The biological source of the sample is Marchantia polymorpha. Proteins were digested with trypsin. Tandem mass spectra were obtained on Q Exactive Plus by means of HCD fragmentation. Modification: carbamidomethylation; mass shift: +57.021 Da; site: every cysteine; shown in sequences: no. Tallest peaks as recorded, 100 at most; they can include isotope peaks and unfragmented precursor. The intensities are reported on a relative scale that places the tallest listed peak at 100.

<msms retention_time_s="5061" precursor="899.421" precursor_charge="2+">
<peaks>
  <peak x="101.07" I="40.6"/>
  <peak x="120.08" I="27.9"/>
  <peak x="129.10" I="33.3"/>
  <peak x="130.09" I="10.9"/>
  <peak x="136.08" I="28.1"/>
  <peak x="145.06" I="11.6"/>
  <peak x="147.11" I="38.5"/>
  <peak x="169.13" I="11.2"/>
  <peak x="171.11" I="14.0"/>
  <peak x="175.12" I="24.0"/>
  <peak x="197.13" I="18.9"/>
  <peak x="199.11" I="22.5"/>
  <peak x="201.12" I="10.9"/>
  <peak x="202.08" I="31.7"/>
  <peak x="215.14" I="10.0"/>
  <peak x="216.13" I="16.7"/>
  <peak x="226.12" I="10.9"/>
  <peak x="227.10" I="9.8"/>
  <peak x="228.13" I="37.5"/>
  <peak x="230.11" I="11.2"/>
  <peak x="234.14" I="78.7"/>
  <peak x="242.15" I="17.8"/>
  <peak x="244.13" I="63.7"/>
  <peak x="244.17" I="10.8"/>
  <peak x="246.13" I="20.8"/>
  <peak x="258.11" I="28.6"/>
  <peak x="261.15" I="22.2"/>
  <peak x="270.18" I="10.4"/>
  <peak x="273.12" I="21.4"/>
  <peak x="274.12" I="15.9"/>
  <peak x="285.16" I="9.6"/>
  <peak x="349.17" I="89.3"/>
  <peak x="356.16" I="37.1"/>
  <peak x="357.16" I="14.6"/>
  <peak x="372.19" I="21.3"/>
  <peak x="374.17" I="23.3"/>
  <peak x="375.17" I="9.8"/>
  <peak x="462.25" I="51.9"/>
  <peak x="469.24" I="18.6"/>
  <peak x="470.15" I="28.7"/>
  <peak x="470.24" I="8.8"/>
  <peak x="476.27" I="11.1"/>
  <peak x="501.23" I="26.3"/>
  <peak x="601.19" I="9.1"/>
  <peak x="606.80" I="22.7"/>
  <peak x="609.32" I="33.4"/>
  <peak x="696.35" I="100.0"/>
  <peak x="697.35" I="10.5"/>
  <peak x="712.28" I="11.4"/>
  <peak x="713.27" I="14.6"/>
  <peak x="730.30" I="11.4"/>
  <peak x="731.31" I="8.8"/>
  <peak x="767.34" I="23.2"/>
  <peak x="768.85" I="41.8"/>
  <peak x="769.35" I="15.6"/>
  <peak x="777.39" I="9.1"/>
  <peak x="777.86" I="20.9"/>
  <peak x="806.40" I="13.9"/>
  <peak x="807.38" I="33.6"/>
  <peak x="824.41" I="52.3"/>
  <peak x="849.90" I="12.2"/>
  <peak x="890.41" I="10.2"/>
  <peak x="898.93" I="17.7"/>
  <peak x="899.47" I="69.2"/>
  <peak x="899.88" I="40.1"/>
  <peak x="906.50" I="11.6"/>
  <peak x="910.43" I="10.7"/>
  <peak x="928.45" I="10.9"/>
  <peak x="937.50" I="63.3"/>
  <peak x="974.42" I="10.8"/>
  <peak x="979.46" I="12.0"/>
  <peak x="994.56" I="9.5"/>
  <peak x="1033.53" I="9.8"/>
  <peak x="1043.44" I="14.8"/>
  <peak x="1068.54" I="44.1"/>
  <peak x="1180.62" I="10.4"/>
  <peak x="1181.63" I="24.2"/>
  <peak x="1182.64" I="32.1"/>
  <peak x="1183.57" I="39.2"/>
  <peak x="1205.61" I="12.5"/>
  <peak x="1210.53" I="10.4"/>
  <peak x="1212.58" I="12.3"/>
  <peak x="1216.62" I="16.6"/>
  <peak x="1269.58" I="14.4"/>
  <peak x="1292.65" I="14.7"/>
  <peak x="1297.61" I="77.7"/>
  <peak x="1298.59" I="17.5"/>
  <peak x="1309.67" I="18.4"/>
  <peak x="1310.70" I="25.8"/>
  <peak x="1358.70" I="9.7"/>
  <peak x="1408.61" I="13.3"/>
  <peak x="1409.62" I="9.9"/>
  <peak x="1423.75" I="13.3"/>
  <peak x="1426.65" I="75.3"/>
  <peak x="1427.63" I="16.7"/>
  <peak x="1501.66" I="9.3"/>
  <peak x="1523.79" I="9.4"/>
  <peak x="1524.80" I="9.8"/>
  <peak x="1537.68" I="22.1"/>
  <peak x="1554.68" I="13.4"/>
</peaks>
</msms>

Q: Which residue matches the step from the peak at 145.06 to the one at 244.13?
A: Gap 99.07: valine (V), residue mass 99.07.

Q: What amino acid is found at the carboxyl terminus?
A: K = lysine.

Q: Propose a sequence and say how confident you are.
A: SGVQENDMLQSFIDSK
Estimated confidence: confident, 99%

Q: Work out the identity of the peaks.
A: 101.07 (Imm-Q), 120.08 (Imm-F), 129.10 (y1-H2O), 130.09 (y1-NH3), 145.06 (b2), 147.11 (y1), 216.13 (a3), 226.12 (b3-H2O), 228.13 (int. VQ), 230.11 (int. QE-CO), 234.14 (y2), 242.15 (int. LQ), 244.13 (b3), 258.11 (int. QE), 285.16 (int. GVQ), 349.17 (y3), 372.19 (b4), 462.25 (y4), 501.23 (b5), 609.32 (y5), 696.35 (y6), 697.35 (y6 M+1), 712.28 (b7-H2O), 713.27 (b7-NH3), 730.30 (b7), 731.31 (b7 M+1), 768.85 (y13-H2O++), 769.35 (y13-NH3++), 777.86 (y13++), 806.40 (y7-H2O), 807.38 (y7-NH3), 824.41 (y7), 890.41 (parent-H2O++), 937.50 (y8), 974.42 (b9), 1068.54 (y9), 1183.57 (y10), 1297.61 (y11), 1426.65 (y12), 1537.68 (y13-NH3)

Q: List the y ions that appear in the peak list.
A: y1, y2, y3, y4, y5, y6, y7, y8, y9, y10, y11, y12 and y13.

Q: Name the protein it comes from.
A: sterol 14alpha-demethylase (AXG93_2035s1310, A0A176VPB2), residues 248 to 263.

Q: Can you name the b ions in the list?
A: b2, b3, b4, b5, b7 and b9.